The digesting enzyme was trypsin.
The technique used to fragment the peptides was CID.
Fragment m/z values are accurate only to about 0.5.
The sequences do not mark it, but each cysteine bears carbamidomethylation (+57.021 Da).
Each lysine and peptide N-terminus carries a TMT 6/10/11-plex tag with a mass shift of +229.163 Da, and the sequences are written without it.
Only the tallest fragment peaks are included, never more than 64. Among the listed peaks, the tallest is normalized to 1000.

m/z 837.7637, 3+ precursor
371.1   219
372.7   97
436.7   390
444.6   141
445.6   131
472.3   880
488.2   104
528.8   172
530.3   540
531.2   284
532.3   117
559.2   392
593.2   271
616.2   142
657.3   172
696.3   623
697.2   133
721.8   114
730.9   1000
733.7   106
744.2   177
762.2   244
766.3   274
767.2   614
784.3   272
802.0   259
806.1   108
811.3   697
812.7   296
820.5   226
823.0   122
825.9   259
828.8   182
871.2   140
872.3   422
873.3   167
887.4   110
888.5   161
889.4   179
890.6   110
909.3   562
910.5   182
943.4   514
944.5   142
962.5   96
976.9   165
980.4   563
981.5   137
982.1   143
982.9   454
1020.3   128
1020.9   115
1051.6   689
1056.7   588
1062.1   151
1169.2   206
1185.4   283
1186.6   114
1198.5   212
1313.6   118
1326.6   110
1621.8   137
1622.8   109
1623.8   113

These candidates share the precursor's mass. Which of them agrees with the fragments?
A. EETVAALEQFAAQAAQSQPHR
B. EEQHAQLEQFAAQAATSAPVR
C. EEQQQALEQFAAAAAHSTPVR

Answer: C, EEQQQALEQFAAAAAHSTPVR.

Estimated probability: 99%
Peak labels: 371.1 (y3) | 472.3 (y4) | 559.2 (y5) | 696.3 (y6) | 767.2 (y7) | 909.3 (y9) | 980.4 (y10) | 1051.6 (y11) | 1198.5 (y12) | 1326.6 (y13) | 820.5 (y16^2) | 488.2 (b2) | 616.2 (b3) | 744.2 (b4) | 872.3 (b5) | 943.4 (b6) | 1056.7 (b7) | 1185.4 (b8) | 1313.6 (b9) | 730.9 (b10^2) | 766.3 (b11^2) | 802.0 (b12^2) | 976.9 (b16^2) | 1020.3 (b17^2) | 1169.2 (b20^2) | 721.8 (b10-H2O^2) | 1062.1 (b18-H2O^2) | 697.2 (y6 13C) | 873.3 (b5 13C) | 910.5 (y9 13C) | 944.5 (b6 13C) | 981.5 (y10 13C) | 1186.6 (b8 13C)